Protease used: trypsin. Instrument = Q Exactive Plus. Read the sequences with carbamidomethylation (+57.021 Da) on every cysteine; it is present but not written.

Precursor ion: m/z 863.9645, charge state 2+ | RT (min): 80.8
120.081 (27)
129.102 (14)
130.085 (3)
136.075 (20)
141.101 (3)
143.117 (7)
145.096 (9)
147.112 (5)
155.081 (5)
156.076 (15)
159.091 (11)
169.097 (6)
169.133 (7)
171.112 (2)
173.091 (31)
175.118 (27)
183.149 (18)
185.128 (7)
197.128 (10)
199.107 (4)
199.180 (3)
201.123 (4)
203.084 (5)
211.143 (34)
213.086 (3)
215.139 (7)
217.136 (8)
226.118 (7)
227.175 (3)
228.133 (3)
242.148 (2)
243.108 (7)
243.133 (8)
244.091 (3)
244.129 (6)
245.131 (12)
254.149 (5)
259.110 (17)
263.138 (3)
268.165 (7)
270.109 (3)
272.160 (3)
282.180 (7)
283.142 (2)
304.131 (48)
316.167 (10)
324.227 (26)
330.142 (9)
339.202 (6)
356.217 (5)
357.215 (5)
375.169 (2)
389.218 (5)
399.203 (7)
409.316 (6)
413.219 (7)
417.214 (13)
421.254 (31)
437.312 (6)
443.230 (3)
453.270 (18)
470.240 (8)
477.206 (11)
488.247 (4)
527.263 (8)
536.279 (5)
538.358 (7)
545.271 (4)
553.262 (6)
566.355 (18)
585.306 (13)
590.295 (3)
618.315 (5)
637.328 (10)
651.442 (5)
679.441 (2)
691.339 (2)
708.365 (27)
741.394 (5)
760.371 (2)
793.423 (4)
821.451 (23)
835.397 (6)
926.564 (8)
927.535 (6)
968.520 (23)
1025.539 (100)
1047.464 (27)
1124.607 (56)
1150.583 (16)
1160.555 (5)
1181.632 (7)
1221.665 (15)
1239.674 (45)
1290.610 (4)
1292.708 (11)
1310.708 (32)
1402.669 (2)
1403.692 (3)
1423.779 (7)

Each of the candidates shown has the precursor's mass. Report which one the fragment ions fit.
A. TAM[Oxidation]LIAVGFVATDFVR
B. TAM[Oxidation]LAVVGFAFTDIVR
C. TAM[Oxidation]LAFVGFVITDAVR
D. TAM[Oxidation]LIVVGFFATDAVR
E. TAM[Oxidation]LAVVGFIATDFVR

E
Matched b and y ions per candidate: 7 for A, 6 for B, 2 for C, 3 for D and 10 for E.

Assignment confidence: 98%
Peak assignments: 1025.539 y9, 1124.607 y10, 421.254 y3, 173.091 b2, 708.365 y6, 175.118 y1, 120.081 immonium F, 968.520 y8, 821.451 y7, 585.306 b6-H2O, 637.328 y5, 145.096 a2, 389.218 internal-GFIA, 536.279 y4, 741.394 b8-H2O, 155.081 b2-H2O, 691.339 y6-NH3